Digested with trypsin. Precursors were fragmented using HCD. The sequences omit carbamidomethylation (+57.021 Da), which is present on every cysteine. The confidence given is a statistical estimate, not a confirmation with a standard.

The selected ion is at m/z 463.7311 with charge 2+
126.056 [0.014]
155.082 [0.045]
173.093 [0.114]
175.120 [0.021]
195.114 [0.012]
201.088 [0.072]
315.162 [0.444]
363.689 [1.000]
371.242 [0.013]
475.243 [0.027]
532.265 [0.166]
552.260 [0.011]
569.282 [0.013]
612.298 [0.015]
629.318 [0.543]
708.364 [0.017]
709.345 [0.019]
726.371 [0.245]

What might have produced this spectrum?
AEPPGGGWR
Certainty: 99%
Alternative assignments: n/a

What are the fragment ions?
y7^2 363.689; y6 629.318; y6^2 315.162; y7 726.371; y5 532.265; a2 173.093; b2 201.088; int(PG) 155.082; y4 475.243; y1 175.120; y7-NH3 709.345; int(PP) 195.114; int(PPGGGW) 552.260

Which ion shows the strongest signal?
Ion y7^2 is the peak at m/z 363.689: the last 7 residues (PPGGGWR), charge 2+.

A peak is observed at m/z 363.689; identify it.
That's y7^2 at m/z 363.689, in other words the last 7 residues (PPGGGWR), charge 2+.